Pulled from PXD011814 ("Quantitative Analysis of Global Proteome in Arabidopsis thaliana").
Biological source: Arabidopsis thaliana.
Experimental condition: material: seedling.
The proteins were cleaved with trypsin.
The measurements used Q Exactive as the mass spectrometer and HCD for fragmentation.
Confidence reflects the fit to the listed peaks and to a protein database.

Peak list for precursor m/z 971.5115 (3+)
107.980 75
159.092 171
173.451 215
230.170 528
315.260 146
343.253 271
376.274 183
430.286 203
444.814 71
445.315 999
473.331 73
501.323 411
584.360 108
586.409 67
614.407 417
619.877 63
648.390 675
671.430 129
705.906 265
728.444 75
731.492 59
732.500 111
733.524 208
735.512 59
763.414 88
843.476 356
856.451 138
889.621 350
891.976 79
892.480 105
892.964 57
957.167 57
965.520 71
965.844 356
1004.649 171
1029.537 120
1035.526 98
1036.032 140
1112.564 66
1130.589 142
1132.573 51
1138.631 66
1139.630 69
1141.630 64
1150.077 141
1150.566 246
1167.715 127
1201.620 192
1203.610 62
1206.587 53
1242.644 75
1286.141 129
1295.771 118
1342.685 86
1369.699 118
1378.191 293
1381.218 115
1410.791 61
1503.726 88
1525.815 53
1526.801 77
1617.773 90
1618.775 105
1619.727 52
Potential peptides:
1. [TMT6plex]-LSAIGGDEGTAWDDGAYDGVK[TMT6plex]K[TMT6plex] - 0.99
Modifications: a TMT 6/10/11-plex tag on the N-terminus, a TMT 6/10/11-plex tag on K21 and a TMT 6/10/11-plex tag on K22; Calculated monoisotopic mass: 2911.5172 Da; Precursor mass error: -1.6 ppm; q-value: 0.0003; Neutral mass: 2911.513 Da
Fragment matches: imm W at 159.092; tag ion at 230.170; a1 at 315.260; b1 at 343.253; y1 at 376.274; b2 at 430.286; y4(2+) at 445.315; a3 at 473.331; b3 at 501.323; y6(2+) at 584.360; a4 at 586.409; b4 at 614.407; y7(2+) at 619.877; y8(2+) at 648.390; b5 at 671.430; y9(2+) at 705.906; b6 at 728.444; y2 at 733.524; y10(2+) at 763.414; b7 at 843.476; y11(2+) at 856.451; y4 at 889.621; y12(2+) at 891.976; y12(2+)+i at 892.480; precursor-18(3+) at 965.520; precursor-17(3+) at 965.844; y5 at 1004.649; b9 at 1029.537; y15(2+) at 1035.526; y15(2+)+i at 1036.032; b10-18 at 1112.564; b10 at 1130.589; y18(2+) at 1150.077; y6 at 1167.715; b11 at 1201.620; y8 at 1295.771; b12-18 at 1369.699; y9 at 1410.791; y10 at 1525.815; b14 at 1617.773; b14+i at 1618.775